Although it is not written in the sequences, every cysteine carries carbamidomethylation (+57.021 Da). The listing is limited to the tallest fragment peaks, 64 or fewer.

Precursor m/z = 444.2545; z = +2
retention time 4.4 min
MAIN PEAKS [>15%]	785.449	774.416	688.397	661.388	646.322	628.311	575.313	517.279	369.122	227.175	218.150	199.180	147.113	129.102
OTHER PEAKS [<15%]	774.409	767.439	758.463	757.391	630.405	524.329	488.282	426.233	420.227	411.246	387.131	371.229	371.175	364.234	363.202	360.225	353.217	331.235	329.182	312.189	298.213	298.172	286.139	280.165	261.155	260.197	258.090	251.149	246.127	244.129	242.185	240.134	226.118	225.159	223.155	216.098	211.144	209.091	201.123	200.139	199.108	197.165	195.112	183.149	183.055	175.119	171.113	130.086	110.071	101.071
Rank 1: LKEPCLK
Match confidence: 99%
Modified residues: only the fixed ones; Formula: C39H70N10O11S; Error: -0.2 ppm; Intensity explained: 48%; Bond coverage: 6 of 6; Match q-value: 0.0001; Neutral mass: 886.494 Da
Fragment ions:
- y1-H2O, 129.102
- y1-NH3, 130.086
- y1, 147.113
- b2-NH3, 225.159
- b2, 242.185
- y2, 260.197
- b3-H2O, 353.217
- int EPC-H2O, 369.122
- int PCL, 371.175
- b3, 371.229
- int EPC, 387.131
- y3, 420.227
- y4, 517.279
- b5, 628.311
- y5, 646.322
- y6-NH3, 757.391
- y6, 774.416

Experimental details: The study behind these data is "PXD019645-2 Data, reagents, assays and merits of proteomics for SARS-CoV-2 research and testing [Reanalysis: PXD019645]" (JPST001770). The study provides deep-scale proteomes of cell lines used in SARS-CoV-2 research (Calu-3, Caco-2, ACE2-transfected A549 and Vero E6) and follows proteome changes in Vero E6 cells on viral infection. It also builds spectral libraries for DIA and PRM assays of SARS-CoV-2 proteins. The digesting enzyme was trypsin. Instrument for these spectra: Orbitrap Fusion Lumos.